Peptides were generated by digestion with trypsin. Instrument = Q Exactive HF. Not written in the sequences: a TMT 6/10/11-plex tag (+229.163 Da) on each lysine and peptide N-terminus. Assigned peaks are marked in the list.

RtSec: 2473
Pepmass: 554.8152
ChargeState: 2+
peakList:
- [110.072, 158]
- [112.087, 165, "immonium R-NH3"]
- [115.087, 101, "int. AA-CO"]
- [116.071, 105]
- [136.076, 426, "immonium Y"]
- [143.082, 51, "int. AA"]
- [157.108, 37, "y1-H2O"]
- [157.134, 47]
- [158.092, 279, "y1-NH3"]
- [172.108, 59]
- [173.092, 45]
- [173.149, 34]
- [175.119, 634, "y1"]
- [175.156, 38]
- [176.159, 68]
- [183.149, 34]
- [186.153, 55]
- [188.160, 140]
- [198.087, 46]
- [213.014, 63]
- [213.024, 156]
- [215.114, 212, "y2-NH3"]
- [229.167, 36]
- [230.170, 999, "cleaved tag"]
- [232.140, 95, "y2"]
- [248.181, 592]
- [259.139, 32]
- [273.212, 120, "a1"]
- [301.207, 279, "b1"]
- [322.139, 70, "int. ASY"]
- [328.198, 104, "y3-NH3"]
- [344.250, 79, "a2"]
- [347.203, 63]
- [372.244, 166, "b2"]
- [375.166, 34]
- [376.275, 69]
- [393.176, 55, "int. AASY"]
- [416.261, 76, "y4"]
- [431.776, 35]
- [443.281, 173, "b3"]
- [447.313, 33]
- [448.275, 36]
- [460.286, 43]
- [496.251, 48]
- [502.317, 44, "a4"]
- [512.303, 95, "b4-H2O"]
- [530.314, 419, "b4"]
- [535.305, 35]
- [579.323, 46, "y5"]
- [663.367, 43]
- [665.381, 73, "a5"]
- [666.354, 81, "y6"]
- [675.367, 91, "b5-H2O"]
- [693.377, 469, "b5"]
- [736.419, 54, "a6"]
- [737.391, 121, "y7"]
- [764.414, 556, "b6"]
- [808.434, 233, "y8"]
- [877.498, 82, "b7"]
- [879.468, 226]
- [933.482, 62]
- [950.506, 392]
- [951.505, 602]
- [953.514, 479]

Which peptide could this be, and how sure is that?
AAASYALGR
Match probability: 99%
Other candidates: nothing close

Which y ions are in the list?
y1, y2, y4, y5, y6, y7 and y8.

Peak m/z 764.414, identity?
For m/z 764.414, the assignment is b6: the first 6 residues (AAASYA), charge 1+.

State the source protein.
Cullin associated and neddylation dissociated 2 (putative) (CAND2, A0A3Q2HDN1), residues 879 to 887.